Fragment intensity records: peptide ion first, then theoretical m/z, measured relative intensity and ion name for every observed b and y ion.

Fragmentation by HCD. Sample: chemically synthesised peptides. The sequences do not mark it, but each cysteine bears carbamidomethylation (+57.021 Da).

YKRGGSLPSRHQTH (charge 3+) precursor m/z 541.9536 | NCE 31
156.077 100 y1
257.124 18 y2
381.716 13 b7++
431.718 34 y7++
551.809 16 b10++
588.797 6 y11++
620.339 20 b11++
684.368 38 b12++
734.892 66 b13++
762.426 15 b7
862.428 20 y7

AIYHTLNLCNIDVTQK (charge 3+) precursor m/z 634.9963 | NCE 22
147.113 11 y1
185.128 8 b2
275.171 5 y2
352.203 5 y6++
376.219 19 y3
407.216 18 b7++
409.224 8 y7++
463.758 34 b8++
475.287 16 y4
485.251 3 b4
489.240 25 y8++
543.774 17 b9++
545.782 16 y9++
586.298 6 b5
590.314 100 y5
600.795 28 b10++
602.803 4 y10++
657.337 28 b11++
699.382 10 b6
703.398 44 y6
714.851 8 b12++
764.385 5 b13++
778.398 3 y13++
813.425 67 b7
817.441 88 y7
859.930 16 y14++
926.509 53 b8
977.472 32 y8
1086.540 12 b9
1090.556 3 y9
1200.583 17 b10

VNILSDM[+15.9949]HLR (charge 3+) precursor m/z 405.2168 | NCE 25
175.119 8 y1
213.135 1 y3++
214.119 56 b2
286.652 13 y4++
288.203 7 y2
327.203 7 b3
344.166 8 y5++
387.682 98 y6++
425.262 8 y3
440.287 1 b4
444.224 100 y7++
500.766 56 y8++
557.787 40 y9++
572.297 8 y4
687.324 10 y5
774.356 59 y6
887.440 32 y7